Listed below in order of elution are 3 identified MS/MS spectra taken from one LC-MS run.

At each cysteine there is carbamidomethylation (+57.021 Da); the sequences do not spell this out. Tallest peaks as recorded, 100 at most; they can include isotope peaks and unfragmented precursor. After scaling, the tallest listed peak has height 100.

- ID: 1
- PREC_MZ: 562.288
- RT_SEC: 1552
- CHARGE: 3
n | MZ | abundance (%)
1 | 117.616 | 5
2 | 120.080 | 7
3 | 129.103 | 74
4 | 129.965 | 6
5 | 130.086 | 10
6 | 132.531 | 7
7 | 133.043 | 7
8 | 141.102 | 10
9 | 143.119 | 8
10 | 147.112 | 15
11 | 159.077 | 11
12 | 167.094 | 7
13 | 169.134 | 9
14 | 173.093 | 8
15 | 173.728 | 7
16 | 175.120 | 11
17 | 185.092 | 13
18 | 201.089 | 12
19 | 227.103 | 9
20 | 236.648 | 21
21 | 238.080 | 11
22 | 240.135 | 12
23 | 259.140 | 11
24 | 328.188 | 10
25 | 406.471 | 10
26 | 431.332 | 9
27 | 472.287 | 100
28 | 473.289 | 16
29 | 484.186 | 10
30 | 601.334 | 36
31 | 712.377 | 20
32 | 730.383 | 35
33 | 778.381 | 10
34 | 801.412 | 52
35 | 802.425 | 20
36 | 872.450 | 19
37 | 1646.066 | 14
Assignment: QKQPETTAAEEPVTR (0.90)
Peak assignments:
b2-H2O++: 120.080
internal-TA: 173.093
y1: 175.120
internal-AE: 201.089
internal-PE: 227.103
y4++: 236.648
b2-NH3: 240.135
y2-NH3: 259.140
y4: 472.287
y4 isotope: 473.289
y5: 601.334
y6: 730.383
y7: 801.412
y8: 872.450

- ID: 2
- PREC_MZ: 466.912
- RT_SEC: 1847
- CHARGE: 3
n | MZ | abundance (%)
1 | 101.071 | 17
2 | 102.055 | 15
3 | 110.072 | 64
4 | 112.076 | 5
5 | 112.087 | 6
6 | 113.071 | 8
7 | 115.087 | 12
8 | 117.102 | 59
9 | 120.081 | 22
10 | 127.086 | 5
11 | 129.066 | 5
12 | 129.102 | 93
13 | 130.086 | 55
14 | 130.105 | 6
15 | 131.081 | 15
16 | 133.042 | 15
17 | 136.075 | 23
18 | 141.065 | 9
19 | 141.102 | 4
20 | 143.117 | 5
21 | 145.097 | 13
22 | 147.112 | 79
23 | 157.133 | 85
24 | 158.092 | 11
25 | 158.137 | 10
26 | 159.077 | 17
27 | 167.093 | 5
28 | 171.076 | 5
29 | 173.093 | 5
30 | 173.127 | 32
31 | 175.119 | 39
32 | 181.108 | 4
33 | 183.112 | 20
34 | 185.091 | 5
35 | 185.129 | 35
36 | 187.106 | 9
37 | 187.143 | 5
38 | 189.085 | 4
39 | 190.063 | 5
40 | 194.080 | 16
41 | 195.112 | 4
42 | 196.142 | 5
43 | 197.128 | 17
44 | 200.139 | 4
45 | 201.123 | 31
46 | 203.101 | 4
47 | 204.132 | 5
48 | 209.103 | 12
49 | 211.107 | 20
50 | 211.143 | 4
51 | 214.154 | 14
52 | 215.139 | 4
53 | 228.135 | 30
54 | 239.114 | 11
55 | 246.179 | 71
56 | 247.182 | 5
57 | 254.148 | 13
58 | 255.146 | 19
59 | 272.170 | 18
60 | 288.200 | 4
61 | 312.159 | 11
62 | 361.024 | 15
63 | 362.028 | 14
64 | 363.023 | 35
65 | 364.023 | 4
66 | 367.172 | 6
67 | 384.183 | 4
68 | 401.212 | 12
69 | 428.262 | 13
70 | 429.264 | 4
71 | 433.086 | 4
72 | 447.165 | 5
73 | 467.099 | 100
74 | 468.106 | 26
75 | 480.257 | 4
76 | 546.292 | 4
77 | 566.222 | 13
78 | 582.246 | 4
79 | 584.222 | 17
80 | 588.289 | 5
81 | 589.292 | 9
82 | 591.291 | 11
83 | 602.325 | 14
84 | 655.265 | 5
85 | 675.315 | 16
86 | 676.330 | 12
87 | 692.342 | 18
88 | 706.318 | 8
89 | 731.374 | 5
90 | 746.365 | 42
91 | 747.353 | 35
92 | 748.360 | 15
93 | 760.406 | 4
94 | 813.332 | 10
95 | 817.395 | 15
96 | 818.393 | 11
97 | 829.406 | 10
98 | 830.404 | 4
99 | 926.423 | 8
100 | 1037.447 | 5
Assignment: VQLSAAHTTEDVK (0.99)
Peak assignments:
immonium Q: 101.071
immonium E: 102.055
immonium H: 110.072
y1-H2O: 129.102
y1-NH3: 130.086
y1-H2O isotope: 130.105
y1: 147.112
y3++: 181.108
a2: 200.139
b2-NH3: 211.107
b2: 228.135
y2: 246.179
y2 isotope: 247.182
internal-SAAH: 367.172
y5: 591.291
y6-NH3: 675.315
y6: 692.342
y7: 829.406
y7 isotope: 830.404

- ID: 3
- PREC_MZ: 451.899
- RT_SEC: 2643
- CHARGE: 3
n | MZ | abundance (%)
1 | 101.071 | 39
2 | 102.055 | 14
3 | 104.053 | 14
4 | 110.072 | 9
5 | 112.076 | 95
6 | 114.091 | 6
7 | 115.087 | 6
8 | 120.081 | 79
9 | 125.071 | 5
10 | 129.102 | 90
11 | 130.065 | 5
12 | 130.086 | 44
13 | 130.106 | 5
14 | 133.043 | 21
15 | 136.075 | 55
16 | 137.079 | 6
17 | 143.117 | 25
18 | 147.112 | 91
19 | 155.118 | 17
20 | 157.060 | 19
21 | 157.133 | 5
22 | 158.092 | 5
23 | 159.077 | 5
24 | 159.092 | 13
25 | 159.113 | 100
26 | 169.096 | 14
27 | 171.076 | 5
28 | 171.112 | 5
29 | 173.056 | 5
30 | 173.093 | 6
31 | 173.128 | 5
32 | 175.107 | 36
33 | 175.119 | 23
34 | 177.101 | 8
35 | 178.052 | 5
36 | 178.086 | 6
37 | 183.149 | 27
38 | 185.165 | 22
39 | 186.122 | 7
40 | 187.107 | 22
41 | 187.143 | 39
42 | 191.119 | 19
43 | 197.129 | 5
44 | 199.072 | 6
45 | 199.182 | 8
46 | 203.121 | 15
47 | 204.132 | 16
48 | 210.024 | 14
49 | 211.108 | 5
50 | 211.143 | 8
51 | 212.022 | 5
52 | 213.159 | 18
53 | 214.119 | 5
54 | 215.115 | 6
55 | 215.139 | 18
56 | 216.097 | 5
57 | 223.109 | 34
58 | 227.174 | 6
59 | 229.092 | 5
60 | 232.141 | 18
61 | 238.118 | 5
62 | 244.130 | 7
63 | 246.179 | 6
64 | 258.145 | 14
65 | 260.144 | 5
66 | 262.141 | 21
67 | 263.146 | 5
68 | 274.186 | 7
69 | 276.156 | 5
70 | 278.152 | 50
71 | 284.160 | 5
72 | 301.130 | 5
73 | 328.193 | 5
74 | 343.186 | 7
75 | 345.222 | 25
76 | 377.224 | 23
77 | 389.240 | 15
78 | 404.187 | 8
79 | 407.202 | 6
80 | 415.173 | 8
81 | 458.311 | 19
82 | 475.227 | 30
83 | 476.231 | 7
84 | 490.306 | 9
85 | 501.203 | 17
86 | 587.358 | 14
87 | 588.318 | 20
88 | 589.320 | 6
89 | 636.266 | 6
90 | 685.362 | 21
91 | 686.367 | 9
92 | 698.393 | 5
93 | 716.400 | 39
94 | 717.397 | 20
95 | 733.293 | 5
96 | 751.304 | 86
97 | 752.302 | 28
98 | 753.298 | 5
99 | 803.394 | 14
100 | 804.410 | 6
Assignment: SYRNDDIIVMK (0.99)
Peak assignments:
immonium M: 104.053
y1-H2O: 129.102
y1-NH3: 130.086
y1-H2O isotope: 130.106
immonium Y: 136.075
immonium Y isotope: 137.079
y1: 147.112
a2: 223.109
y2-H2O: 260.144
y2: 278.152
y3: 377.224
b3: 407.202
y4: 490.306
internal-RNDD: 501.203
b5: 636.266
b6-H2O: 733.293
b6: 751.304
b6 isotope: 752.302

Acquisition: The sample analysed here came from Trypanosoma brucei. Sample details: material: culture supernatant (released proteins); medium: Creek's Minimal Medium without serum; time: stumpy form; extract: acetone-precipitated protein, in-gel trypsin digest. The peptides result from digestion with trypsin. The instrument used was Q Exactive.